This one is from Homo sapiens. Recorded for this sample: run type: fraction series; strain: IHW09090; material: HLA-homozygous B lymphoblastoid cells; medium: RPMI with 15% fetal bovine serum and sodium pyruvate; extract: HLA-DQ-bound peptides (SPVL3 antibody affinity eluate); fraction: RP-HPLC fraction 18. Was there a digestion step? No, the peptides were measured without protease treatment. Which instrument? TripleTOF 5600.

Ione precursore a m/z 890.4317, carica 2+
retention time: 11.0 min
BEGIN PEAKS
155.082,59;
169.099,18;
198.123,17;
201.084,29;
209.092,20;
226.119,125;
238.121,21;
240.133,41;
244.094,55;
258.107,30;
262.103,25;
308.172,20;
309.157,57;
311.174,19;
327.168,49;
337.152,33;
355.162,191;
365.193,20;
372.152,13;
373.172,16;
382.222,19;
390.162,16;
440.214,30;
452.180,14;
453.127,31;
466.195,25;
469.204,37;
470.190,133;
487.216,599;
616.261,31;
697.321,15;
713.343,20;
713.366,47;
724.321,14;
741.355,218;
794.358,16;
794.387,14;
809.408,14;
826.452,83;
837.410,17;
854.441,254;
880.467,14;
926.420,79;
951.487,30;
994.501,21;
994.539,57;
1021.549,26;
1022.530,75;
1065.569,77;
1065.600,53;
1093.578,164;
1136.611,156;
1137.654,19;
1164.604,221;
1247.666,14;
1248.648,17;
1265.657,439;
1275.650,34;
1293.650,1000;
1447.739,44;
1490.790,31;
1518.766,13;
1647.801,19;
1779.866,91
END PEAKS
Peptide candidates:
- GPARETELPAAAEPGAEN 0.99
Calculated monoisotopic mass: 1778.8435 Da
Intensity explained: 86%
Backbone bonds with an ion: 14 of 17
Source protein: Receptor-type tyrosine-protein phosphatase S (PTPRS, Q13332)
Protein positions: 976-993
Precursor neutral mass: 1778.849 Da
What each peak is:
BEGIN PEAKS
155.082,59 (b2);
169.099,18 (internal PA);
198.123,17 (a3);
201.084,29 (?);
209.092,20 (?);
226.119,125 (b3);
238.121,21 (?);
240.133,41 (internal PAA);
244.094,55 (y2-18);
258.107,30 (internal GAE);
262.103,25 (y2);
308.172,20 (?);
309.157,57 (?);
311.174,19 (internal PAAA);
327.168,49 (?);
337.152,33 (?);
355.162,191 (internal AEPG);
365.193,20 (b4-17);
372.152,13 (y4-18);
373.172,16 (?);
382.222,19 (b4);
390.162,16 (y4);
440.214,30 (internal PAAAE);
452.180,14 (?);
453.127,31 (?);
466.195,25 (?);
469.204,37 (y5-18);
470.190,133 (y5-17);
487.216,599 (y5);
616.261,31 (y6);
697.321,15 (?);
713.343,20 (?);
713.366,47 (?);
724.321,14 (b7-17);
741.355,218 (b7);
794.358,16 (?);
794.387,14 (?);
809.408,14 (?);
826.452,83 (?);
837.410,17 (b8-17);
854.441,254 (b8);
880.467,14 (?);
926.420,79 (y10);
951.487,30 (b9);
994.501,21 (?);
994.539,57 (a10);
1021.549,26 (?);
1022.530,75 (b10);
1065.569,77 (a11);
1065.600,53 (?);
1093.578,164 (b11);
1136.611,156 (a12);
1137.654,19 (?);
1164.604,221 (b12);
1247.666,14 (?);
1248.648,17 (?);
1265.657,439 (a13);
1275.650,34 (b13-18);
1293.650,1000 (b13);
1447.739,44 (b15);
1490.790,31 (?);
1518.766,13 (b16);
1647.801,19 (b17);
1779.866,91 (parent)
END PEAKS